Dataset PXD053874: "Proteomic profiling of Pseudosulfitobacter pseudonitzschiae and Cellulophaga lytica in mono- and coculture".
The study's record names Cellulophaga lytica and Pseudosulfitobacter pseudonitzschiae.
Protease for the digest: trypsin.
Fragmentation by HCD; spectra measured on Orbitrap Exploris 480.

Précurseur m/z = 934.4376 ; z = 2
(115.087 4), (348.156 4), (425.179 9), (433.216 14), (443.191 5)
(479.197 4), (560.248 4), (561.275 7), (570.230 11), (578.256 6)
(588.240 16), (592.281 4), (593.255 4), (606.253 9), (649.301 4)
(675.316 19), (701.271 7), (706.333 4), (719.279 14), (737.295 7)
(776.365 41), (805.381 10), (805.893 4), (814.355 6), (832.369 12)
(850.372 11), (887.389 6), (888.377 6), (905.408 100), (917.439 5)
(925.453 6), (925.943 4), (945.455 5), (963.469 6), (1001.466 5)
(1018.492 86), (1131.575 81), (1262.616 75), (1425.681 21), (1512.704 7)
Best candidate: GSGGPSYMLIETNQGNSR [99%]
Formula: C76H122N24O29S
Monoisotopic mass: 1866.8530 Da
Error: +4.1 ppm
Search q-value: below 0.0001
Organism: Cellulophaga lytica
Neutral mass: 1866.861 Da
Stretches of unproven order: G1-G4, G15-R18
Peak labels: 348.156 int(PSY), 425.179 b6-18, 433.216 y4, 443.191 b6, 479.197 int(PSYM), 561.275 y5, 578.256 a7, 588.240 b7-18, 592.281 int(PSYML), 606.253 b7, 675.316 y6, 719.279 b8-18, 737.295 b8, 776.365 y7, 805.381 y14(2+), 832.369 b9-18, 850.372 b9, 888.377 y8-17, 905.408 y8, 945.455 b10-18, 963.469 b10, 1001.466 y9-17, 1018.492 y9, 1131.575 y10, 1262.616 y11, 1425.681 y12, 1512.704 y13